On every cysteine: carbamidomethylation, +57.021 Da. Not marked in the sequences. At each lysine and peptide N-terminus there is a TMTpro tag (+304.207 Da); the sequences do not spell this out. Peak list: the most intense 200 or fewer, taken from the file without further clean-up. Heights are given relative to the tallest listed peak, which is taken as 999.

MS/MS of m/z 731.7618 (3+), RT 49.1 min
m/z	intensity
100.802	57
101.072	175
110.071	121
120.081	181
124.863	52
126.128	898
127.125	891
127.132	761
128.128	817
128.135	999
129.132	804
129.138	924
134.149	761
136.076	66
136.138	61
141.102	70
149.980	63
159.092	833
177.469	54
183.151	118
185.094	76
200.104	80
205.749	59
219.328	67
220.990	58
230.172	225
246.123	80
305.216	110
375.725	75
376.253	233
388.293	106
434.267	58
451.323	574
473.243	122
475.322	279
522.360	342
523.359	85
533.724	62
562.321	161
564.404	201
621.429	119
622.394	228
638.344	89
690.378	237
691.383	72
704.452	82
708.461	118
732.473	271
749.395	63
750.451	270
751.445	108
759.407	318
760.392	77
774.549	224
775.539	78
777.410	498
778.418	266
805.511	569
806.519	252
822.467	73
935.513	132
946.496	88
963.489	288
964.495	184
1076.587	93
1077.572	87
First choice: AGEQSWIQALPSVAK
Reliability: 0.99
Also possible: none
Elemental formula: C87[13C]14H163N21[15N]4O28
Calculated mass: 2192.2450 Da
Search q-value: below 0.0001
Protein: D-glutamate cyclase, mitochondrial (Dglucy, Q8BH86)
Residues: 554-568
Measured neutral mass: 2192.264 Da
Order not fixed by the main ion series: G2-E3, I7-L10
Assigned peaks:
* 128.135 = tag reporter
* 129.138 = tag reporter
* 126.128 = tag reporter
* 127.125 = tag reporter
* 159.092 = W immonium
* 128.128 = tag reporter
* 129.132 = tag reporter
* 127.132 = tag reporter
* 134.149 = tag reporter
* 451.323 = y1
* 805.511 = y5
* 777.410 = b5
* 522.360 = y2
* 759.407 = b5-H2O
* 963.489 = b6
* 778.418 = b5 iso1
* 806.519 = y5 iso1
* 690.378 = b4
* 376.253 = b1
* 964.495 = b6 iso1
* 101.072 = Q immonium
* 562.321 = b3
* 621.429 = y3
* 708.461 = y4
* 305.216 = cleaved tag
* 523.359 = y2 iso1
* 200.104 = int QA
* 185.094 = int PS
* 691.383 = b4 iso1

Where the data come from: The sample was sourced from Mus musculus. Recorded for this sample: material: medial prefrontal cortex. Proteolytic enzyme: trypsin. Recorded on Orbitrap Fusion Lumos.